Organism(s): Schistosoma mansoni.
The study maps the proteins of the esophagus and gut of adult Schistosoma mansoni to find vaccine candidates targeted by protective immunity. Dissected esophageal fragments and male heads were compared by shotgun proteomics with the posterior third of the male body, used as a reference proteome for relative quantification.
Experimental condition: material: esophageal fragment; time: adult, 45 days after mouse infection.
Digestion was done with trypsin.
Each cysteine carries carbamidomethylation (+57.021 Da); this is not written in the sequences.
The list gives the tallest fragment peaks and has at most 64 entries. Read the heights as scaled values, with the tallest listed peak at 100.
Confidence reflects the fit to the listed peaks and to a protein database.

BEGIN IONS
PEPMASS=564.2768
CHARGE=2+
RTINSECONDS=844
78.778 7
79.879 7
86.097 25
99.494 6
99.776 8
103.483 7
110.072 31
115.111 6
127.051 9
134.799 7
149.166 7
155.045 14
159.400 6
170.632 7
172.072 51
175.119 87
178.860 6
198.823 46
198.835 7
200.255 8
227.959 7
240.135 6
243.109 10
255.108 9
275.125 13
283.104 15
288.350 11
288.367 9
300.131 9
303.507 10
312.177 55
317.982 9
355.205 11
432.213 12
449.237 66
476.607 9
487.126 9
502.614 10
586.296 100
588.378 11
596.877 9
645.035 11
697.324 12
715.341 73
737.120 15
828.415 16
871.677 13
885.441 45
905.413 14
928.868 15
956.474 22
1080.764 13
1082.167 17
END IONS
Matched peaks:
ion	m/z
Imm-L/I	86.10
Imm-H	110.07
b2-NH3	155.05
b2	172.07
y1	175.12
b3	243.11
int(HH)	275.13
b4-NH3	283.10
b4	300.13
y2	312.18
y3-NH3	432.21
y3	449.24
y4	586.30
y5-H2O	697.32
y5	715.34
y6	828.42
y7	885.44
y8	956.47
Top hit: GNAGLEHHHR, 99%
Modifications: none
Formula: C46H70N20O14
Theoretical neutral mass: 1126.5380 Da
Error: +0.9 ppm
Share of listed intensity explained: 65%
Bond coverage: 8 of 9
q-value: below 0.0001
Neutral mass: 1126.539 Da